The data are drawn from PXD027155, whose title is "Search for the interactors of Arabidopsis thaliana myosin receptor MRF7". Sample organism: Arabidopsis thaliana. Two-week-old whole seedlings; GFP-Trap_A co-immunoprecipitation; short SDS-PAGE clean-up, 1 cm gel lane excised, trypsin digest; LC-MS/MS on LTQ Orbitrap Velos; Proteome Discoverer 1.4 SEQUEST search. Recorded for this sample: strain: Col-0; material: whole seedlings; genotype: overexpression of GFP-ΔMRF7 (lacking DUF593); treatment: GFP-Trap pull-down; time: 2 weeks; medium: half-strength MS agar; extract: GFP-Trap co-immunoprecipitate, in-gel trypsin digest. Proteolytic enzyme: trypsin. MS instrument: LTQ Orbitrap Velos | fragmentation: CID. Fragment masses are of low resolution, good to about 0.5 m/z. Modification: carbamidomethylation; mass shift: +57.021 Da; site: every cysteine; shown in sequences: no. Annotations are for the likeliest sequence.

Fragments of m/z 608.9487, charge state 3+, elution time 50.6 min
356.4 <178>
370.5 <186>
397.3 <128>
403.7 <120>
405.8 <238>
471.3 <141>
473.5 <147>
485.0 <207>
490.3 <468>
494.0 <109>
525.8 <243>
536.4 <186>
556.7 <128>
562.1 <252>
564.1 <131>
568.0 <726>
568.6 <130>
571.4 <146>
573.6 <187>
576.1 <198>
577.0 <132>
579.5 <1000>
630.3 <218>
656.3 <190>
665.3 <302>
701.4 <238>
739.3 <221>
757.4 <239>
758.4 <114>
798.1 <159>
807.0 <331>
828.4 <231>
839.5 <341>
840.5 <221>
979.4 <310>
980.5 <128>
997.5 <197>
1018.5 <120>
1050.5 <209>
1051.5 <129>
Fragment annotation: 536.4 -> y4, 839.5 -> y6, 997.5 -> y8, 471.3 -> b4, 656.3 -> b6, 757.4 -> b7, 828.4 -> b8, 494.0 -> b10++, 490.3 -> y8-H2O++, 1050.5 -> y9-H2O, 807.0 -> y14-H2O++, 739.3 -> b7-H2O, 405.8 -> b8-H2O++, 485.0 -> b10-H2O++, 758.4 -> b7 isotope, 840.5 -> y6 isotope, 1051.5 -> y9-H2O isotope
First choice: GHYLNATAGTCE[Methyl]EM[Oxidation]IK, very low; or GHYLNATAGTCE[Methyl]EM[Oxidation]LK, very low